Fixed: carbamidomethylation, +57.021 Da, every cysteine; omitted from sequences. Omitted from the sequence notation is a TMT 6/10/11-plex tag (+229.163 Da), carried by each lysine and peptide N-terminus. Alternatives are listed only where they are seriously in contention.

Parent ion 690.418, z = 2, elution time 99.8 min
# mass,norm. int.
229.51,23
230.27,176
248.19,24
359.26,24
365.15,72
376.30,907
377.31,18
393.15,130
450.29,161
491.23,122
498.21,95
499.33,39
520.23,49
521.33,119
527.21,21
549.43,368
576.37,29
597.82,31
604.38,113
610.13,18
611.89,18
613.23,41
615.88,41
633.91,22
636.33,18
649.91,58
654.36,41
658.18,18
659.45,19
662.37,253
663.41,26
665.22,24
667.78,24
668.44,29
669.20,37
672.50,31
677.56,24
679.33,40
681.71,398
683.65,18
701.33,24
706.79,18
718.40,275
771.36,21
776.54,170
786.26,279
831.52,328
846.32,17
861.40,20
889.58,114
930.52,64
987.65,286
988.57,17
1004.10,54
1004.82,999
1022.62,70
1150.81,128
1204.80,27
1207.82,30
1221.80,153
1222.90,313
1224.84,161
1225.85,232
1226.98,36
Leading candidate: YGVINLDK [99%]
Modifications: only the fixed ones
Elemental formula: C58[13C]8H108N12[15N]2O17
Calculated mass: 1378.8226 Da
Explained intensity: 66%
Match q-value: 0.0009
Precursor neutral mass: 1378.821 Da
Fragment assignments:
359.26,y1-NH3
365.15,a1
376.30,y1
377.31,y1+i
393.15,b1
450.29,b2
491.23,y2
521.33,a3
549.43,b3
604.38,y3
662.37,b4
663.41,b4+i
681.71,precursor-H2O²⁺
701.33,y4-NH3
718.40,y4
776.54,b5
831.52,y5
889.58,b6
930.52,y6
987.65,y7
988.57,y7+i
1004.82,b7

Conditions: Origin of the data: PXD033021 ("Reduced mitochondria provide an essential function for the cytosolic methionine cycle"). Biological source: Paratrimastix pyriformis. Enzymatic digestion was performed using trypsin. The peptide ions were fragmented by CID; the mass spectrometer was Orbitrap Fusion. Fragment masses are of low resolution, good to about 0.5 m/z.